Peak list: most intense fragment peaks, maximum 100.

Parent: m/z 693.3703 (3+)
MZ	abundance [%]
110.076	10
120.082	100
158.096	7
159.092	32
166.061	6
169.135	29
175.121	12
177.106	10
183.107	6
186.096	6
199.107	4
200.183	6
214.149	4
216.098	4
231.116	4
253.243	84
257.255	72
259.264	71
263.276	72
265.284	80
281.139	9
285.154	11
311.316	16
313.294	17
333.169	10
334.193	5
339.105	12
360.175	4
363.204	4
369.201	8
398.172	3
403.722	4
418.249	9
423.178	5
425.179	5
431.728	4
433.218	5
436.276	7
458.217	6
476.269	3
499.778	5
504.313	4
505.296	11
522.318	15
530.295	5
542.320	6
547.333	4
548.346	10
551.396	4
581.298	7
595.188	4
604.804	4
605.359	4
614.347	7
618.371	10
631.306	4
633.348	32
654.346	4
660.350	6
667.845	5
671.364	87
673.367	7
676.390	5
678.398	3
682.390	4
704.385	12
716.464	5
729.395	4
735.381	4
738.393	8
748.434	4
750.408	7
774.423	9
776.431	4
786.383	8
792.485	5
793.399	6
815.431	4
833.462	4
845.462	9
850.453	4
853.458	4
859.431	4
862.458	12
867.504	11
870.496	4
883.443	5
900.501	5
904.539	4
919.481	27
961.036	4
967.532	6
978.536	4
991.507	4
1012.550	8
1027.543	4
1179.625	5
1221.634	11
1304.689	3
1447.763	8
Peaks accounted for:
m/z 175.12: y1
m/z 671.36: y5
m/z 786.38: y6
m/z 1012.55: y8
m/z 505.30: b2
m/z 633.35: b3
m/z 704.39: b4
m/z 862.46: b6
m/z 919.48: b7
m/z 1179.63: b9
m/z 458.22: y3-NH3
m/z 654.35: y5-NH3
m/z 605.36: a3
m/z 676.39: a4
m/z 216.10: int. ASG
m/z 120.08: imm F
m/z 159.09: imm W
Best hit: [TMTpro]-EAQAASGFLLDPVWNR (confidence 99%)
Theoretical neutral mass: 2077.0917 Da | Matched intensity: 29% | Backbone bonds with an ion: 10 of 15 | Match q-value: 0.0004 | Measured neutral mass: 2077.089 Da | Cleavage: one end was not made by the enzyme | Residues the ladder does not order: E1-A2, A5-S6, P12-N15

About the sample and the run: Sample from Cricetulus griseus. Sample conditions: run type: fraction series; strain: CHO-K1 GS; material: cells; extract: tryptic peptides, high pH reversed-phase fraction; fraction: fraction 3. Digestion was done with trypsin. Mass spectrometer used: timsTOF Pro.